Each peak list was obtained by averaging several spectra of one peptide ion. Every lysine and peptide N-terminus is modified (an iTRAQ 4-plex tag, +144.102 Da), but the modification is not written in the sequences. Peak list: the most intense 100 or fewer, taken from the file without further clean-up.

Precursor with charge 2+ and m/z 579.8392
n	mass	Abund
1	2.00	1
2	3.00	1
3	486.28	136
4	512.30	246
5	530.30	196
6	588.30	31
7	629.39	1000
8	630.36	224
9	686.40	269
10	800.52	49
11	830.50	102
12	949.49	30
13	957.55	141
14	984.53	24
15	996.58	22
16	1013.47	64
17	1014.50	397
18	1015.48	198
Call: GQTVGVIGAGR [high]
PTMs: only the fixed ones | Calculated mass: 1157.6639 Da | Explained intensity: 67% | Bond coverage: 4 of 10 | Species: Arabidopsis thaliana | Order not shown by the fragments: Q2-V4, G5-V6, I7-G10
Explained peaks: b4-18 512.30 | b4 530.30 | y7 629.39 | y7 iso1 630.36 | b6 686.40 | y10 957.55 | b10 984.53

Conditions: Organism(s): Arabidopsis thaliana. Peptides were fragmented with CID. Fragment masses are of low resolution, good to about 0.5 m/z.